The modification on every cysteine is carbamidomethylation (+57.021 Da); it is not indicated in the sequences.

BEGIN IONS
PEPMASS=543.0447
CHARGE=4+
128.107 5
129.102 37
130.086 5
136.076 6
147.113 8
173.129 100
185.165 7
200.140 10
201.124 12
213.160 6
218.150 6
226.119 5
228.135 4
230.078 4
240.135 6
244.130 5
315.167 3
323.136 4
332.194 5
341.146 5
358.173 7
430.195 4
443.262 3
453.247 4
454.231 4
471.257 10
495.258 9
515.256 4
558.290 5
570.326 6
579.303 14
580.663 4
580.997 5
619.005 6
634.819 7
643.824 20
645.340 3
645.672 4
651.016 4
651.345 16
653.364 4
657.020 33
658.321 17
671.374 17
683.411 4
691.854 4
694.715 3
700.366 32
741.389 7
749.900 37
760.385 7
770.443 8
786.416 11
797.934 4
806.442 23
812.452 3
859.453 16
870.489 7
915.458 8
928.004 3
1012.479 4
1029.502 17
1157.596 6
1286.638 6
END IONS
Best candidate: no peptide assigned
Neutral mass: 2168.150 Da

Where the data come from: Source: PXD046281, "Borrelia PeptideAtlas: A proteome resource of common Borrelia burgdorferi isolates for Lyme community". Sample source (organism): Borreliella burgdorferi. Proteome resource for common Borrelia burgdorferi isolates, built from total proteome, secretome and membrane proteome datasets of laboratory and infective isolates grown under different conditions. These runs cover B31 in stationary phase, surface-biotinylated membrane proteome of B31-5A4, and a high pH fractionated total proteome of B31-5A4. The sample: run type: fraction series; strain: B31-5A4; extract: total proteome, high pH reversed-phase fractionation; fraction: fraction 6.